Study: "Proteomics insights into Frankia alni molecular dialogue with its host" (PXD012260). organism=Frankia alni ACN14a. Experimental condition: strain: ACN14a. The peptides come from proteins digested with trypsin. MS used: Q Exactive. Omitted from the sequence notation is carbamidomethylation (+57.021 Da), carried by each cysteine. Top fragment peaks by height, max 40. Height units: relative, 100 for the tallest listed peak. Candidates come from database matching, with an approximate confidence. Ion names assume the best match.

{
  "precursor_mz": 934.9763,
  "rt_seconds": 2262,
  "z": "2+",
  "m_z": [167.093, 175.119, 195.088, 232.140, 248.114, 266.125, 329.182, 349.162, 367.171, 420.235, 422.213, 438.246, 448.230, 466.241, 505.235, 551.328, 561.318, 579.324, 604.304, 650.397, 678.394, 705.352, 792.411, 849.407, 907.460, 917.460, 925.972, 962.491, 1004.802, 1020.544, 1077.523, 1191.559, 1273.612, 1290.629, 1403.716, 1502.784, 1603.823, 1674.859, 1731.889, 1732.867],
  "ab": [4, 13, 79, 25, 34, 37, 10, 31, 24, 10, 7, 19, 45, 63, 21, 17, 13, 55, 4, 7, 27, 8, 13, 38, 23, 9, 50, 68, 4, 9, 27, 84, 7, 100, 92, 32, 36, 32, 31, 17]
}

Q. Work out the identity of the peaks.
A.
a2 167.093
y1 175.119
b2 195.088
y2 232.140
b3-H2O 248.114
b3 266.125
int GATV 329.182
b4-H2O 349.162
b4 367.171
a5 438.246
b5-H2O 448.230
b5 466.241
y5 505.235
a6 551.328
b6-H2O 561.318
b6 579.324
y6 604.304
a7 650.397
b7 678.394
y7 705.352
y9 849.407
b9 907.460
precursor-H2O 2+ 925.972
y10 962.491
b10 1020.544
y11 1077.523
y12 1191.559
y13-NH3 1273.612
y13 1290.629
y14 1403.716
y15 1502.784
y16 1603.823
y17 1674.859
y18 1731.889

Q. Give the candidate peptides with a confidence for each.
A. HGATVIVNDLGSTVSGEGR (prob. 99%)

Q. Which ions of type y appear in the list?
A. y1, y2, y5, y6, y7, y9, y10, y11, y12, y13, y14, y15, y16, y17 and y18.

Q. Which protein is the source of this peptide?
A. Short-chain dehydrogenase/reductase (FRAAL3422, Q0RK92), residues 30 to 48.